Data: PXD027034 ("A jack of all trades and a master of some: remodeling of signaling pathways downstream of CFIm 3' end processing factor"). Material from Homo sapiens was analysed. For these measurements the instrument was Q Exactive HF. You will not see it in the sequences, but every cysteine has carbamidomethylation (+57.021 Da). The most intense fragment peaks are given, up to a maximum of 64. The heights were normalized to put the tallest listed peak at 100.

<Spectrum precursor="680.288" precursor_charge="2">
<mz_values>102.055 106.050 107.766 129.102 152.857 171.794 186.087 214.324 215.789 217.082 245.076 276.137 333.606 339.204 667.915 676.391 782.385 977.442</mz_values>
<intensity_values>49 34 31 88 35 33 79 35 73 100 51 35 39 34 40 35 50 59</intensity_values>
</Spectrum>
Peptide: unidentified